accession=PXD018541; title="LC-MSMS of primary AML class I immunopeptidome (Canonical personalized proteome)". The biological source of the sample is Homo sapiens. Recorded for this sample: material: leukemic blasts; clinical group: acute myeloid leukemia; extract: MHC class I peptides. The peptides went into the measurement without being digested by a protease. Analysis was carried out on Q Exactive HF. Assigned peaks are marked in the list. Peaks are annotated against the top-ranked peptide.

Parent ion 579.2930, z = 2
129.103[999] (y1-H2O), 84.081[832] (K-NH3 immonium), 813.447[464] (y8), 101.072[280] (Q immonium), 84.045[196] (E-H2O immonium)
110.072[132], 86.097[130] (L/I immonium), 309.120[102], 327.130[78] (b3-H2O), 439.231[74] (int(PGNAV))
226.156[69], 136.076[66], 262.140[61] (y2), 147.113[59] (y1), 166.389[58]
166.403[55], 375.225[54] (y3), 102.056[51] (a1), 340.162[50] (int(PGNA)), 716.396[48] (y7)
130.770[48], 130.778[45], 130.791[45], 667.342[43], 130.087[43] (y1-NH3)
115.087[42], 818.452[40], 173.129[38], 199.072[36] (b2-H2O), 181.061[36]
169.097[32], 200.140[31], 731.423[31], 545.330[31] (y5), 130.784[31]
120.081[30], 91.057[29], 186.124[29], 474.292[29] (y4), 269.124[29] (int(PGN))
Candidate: ESQPGNAVIDK
Confidence: secure
Not ruled out: none close
Modifications: none
Formula: C48H80N14O19
Matched intensity: 77%
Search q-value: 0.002
From protein: Splicing regulator SDE2 (SDE2, Q6IQ49)
Taxon: Homo sapiens
Order not shown by the fragments: E1-Q3, G5-N6